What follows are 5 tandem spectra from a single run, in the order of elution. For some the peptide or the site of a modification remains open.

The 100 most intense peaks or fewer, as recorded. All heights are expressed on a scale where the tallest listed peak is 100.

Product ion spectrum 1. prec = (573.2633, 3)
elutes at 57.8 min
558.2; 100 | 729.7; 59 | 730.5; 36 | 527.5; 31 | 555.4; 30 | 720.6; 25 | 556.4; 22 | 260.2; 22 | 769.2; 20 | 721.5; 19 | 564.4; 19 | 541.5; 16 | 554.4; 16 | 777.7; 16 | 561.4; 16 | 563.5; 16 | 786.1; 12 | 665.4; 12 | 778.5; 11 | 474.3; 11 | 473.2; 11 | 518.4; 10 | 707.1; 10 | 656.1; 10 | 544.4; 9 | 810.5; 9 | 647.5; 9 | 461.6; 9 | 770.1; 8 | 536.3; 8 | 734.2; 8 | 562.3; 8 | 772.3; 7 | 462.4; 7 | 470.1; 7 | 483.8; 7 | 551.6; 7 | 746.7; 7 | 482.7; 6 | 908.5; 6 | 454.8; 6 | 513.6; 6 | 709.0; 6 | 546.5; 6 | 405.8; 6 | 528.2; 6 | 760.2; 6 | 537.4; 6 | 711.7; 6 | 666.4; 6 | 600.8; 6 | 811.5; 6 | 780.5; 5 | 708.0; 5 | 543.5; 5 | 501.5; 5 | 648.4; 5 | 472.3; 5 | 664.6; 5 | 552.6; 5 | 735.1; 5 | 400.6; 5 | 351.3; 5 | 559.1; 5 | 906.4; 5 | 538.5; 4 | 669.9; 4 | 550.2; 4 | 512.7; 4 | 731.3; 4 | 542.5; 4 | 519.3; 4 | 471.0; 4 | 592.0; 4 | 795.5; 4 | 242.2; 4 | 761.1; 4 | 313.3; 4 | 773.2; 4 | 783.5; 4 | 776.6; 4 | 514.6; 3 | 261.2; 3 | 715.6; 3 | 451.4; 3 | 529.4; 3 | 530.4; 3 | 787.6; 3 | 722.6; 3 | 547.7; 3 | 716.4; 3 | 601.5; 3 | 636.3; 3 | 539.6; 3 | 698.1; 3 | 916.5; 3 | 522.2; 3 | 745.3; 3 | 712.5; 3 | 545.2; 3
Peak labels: none
Best candidate: no confident match
Observed mass: 1716.768 Da

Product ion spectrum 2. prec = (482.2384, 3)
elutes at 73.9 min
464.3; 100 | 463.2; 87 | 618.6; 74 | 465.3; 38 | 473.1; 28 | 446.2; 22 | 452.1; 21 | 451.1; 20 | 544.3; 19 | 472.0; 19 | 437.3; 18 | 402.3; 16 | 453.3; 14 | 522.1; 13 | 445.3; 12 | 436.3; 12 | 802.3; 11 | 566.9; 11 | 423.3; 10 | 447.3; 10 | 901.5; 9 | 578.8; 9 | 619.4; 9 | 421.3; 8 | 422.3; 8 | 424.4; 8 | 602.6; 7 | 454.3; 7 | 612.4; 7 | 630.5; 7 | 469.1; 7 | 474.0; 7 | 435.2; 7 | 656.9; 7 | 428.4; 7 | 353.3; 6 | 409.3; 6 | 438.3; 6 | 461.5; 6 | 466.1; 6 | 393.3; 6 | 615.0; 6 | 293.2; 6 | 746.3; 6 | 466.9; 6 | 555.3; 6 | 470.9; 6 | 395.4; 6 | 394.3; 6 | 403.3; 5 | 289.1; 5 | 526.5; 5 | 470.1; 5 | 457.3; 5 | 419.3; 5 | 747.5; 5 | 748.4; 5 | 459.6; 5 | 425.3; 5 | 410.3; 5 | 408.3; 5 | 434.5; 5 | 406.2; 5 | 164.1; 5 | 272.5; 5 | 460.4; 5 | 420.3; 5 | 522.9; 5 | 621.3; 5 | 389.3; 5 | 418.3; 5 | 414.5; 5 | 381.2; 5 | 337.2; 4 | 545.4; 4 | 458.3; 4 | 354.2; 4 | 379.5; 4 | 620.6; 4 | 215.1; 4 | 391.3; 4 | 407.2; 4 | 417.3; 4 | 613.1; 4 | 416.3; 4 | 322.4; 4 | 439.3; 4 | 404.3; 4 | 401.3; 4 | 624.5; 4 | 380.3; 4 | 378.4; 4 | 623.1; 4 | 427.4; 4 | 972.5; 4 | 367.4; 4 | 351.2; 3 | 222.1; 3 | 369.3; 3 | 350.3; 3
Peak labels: 289.1 y2 +NR | 402.3 y3 +L | 544.3 y5 +AA | 473.1 y9++ | 802.3 b8 | 901.5 b9 +V | 451.1 b9++ | 972.5 b10 +A | 522.1 b11++ +A | 578.8 b12++ +L | 403.3 y3 isotope | 545.4 y5 isotope
Best candidate: KAS[Formyl]DAEGDVAALNR
Posterior probability: 0.50
Also possible: [Formyl]-KASDAEGDVAALNR (0.15); K[Formyl]ASDAEGDVAALNR (0.10)
Observed mass: 1443.693 Da

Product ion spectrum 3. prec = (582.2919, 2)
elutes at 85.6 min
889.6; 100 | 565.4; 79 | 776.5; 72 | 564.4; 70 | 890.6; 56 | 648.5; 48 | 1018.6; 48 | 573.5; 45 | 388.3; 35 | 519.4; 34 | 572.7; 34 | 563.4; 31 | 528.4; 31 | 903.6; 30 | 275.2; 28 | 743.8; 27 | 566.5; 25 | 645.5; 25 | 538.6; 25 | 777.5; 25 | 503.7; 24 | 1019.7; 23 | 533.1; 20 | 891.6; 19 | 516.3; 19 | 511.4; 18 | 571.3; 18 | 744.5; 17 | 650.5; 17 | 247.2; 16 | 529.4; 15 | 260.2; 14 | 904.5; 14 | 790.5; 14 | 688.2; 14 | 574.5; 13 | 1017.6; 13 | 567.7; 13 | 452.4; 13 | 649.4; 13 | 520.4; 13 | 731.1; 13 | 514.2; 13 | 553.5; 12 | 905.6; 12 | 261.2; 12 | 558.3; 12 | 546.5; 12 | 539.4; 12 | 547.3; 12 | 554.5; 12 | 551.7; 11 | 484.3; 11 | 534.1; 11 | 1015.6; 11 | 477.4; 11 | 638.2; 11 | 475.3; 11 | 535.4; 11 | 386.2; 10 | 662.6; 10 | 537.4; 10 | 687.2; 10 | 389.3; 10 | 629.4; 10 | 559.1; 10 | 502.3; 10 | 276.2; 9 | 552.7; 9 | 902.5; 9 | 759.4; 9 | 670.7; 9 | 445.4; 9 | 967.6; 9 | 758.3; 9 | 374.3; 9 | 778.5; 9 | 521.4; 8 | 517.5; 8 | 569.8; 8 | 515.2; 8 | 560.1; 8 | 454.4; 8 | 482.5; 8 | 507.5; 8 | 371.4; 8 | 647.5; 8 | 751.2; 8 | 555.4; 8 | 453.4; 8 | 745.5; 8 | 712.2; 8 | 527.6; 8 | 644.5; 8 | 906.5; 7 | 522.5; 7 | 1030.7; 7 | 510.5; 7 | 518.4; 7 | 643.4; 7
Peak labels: none
Best candidate: not identified
Observed mass: 1162.569 Da

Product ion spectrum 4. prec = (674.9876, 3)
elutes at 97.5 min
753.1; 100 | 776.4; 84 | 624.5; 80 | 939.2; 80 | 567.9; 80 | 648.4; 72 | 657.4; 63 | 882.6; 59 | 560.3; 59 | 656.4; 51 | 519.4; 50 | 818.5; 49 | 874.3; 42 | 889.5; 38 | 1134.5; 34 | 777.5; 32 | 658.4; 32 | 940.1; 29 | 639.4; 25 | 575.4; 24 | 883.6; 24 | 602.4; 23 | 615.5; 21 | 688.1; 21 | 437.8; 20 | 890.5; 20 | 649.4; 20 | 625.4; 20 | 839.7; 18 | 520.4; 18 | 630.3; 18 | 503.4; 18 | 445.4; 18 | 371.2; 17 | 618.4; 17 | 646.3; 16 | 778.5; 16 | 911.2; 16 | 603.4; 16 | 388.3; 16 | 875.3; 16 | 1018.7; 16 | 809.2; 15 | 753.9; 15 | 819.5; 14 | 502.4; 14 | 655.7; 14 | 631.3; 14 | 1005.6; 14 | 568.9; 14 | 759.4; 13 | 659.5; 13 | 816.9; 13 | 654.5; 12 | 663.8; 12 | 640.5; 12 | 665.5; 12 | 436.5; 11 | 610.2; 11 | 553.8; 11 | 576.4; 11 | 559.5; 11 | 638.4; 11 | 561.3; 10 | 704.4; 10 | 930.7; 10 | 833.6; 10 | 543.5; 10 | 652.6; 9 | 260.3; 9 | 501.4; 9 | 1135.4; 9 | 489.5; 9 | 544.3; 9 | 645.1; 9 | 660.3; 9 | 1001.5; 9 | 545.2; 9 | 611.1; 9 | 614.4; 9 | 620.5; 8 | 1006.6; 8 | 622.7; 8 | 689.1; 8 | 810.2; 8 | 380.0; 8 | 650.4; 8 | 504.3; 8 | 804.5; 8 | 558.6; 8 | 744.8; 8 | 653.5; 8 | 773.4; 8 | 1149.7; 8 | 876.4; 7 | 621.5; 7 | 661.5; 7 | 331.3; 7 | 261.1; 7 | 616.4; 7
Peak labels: 260.3 y2 +LK | 388.3 y3 +Q | 519.4 y4 +M | 648.4 y5 +E | 776.4 y6 +Q | 889.5 y7 +L | 445.4 y7++ | 1149.7 y9 +ME | 911.2 y14++ | 331.3 b3 +AMK | 704.4 b6 +DEE | 437.8 b7++ +K[Acetyl] | 503.4 b8++ +M | 1134.5 b9 +E | 567.9 b9++ | 624.5 b10++ +L | 753.1 b12++ +QE | 818.5 b13++ +M | 882.6 b14++ +Q | 939.2 b15++ +L | 371.2 y3-NH3 | 630.3 y5-H2O | 759.4 y6-NH3 | 575.4 y9++ or b5 | 520.4 y4 isotope | 649.4 y5 isotope | 777.5 y6 isotope | 890.5 y7 isotope | 1135.4 b9 isotope
Best candidate: AMKDEEK[Acetyl]MELQEMQLK
Posterior probability: 0.45
Also possible: AMKDEEK[Acetyl]MEIQEMQLK (0.45)
Observed mass: 2021.941 Da

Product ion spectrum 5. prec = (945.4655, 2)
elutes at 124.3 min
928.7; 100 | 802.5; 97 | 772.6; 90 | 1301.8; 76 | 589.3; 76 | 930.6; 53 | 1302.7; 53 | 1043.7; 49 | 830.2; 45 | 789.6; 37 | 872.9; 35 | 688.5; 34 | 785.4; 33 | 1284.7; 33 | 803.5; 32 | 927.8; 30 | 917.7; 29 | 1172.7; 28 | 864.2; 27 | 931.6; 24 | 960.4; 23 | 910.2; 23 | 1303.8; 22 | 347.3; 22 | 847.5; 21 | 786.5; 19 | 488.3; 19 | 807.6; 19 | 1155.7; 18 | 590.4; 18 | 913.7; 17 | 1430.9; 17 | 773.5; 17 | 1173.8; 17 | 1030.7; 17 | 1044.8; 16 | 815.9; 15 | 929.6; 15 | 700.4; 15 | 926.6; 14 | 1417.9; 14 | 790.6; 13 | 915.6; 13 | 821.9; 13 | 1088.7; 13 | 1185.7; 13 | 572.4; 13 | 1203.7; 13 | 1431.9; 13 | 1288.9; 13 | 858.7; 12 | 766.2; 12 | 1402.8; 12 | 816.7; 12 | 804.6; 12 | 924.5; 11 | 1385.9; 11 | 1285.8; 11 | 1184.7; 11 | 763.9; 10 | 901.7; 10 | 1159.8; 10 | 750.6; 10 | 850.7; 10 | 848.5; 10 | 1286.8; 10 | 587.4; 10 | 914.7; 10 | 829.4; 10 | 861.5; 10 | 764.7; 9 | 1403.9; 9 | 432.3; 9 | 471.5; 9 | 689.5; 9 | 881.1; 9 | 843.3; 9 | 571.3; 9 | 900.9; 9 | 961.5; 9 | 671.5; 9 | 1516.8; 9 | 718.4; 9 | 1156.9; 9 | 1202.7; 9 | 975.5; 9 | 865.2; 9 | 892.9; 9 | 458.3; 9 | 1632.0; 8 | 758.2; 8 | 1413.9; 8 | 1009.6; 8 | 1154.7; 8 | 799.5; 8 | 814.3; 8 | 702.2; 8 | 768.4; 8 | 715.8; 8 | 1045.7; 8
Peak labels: none
Best candidate: no reliable match
Observed mass: 1888.916 Da

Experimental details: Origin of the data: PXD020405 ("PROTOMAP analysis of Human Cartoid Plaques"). Species: Homo sapiens. Experimental condition: material: carotid atherosclerotic plaque tissue; clinical group: carotid atherosclerosis; method: SDS-PAGE in-gel tryptic digest, label-free LC-MS/MS; fraction: gel band 14. The sample was digested using trypsin. Fragmentation technique: CID. Fragments were measured at unit resolution, so match them within 0.5 m/z.